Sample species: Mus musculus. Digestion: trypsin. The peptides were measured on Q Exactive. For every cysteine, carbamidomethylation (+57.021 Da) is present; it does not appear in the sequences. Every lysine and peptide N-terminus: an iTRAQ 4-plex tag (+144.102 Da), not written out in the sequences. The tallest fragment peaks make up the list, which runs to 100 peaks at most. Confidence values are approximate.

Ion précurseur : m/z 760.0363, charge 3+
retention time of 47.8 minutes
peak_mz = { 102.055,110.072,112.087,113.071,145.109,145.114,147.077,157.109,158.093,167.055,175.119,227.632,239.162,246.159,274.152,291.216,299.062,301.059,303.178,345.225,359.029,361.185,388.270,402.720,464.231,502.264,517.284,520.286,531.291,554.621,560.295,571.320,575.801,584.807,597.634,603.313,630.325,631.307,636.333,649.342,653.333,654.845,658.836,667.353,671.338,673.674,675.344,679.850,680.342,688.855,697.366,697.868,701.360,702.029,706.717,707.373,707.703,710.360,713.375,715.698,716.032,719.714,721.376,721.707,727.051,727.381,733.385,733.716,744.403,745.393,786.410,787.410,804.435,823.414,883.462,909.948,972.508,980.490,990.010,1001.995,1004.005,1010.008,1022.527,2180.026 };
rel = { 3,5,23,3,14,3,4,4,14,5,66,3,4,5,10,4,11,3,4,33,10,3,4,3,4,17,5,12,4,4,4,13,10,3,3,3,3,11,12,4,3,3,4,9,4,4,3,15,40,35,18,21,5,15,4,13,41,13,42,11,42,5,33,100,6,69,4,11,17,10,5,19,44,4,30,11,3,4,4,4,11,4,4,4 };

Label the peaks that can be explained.
727.381 = precursor-H3PO4^3, 175.119 = y1, 345.225 = y3, 883.462 = y8, 112.087 = imm R-NH3, 697.868 = b10-H3PO4^2, 787.410 = b5, 697.366 = y12-H3PO4^2, 502.264 = b3, 158.093 = y1-NH3, 145.109 = cleaved tag, 571.320 = y5, 520.286 = y9^2, 631.307 = b4, 575.801 = y10-H2O^2, 274.152 = b1, 786.410 = y7, 246.159 = a1, 157.109 = y1-H2O, 649.342 = b9-H3PO4^2, 603.313 = a4, 584.807 = y10^2, 102.055 = imm E

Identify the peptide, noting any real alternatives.
EVEERS[Phospho]RERPSQPEGLR (fairly high)

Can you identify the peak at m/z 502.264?
The signal at m/z 502.264 corresponds to b3, namely the first 3 residues (EVE), charge 1+.

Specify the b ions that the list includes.
b1, b3, b4 and b5.

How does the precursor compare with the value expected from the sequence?
The error is -5.0 ppm relative to the theoretical m/z of 760.0401.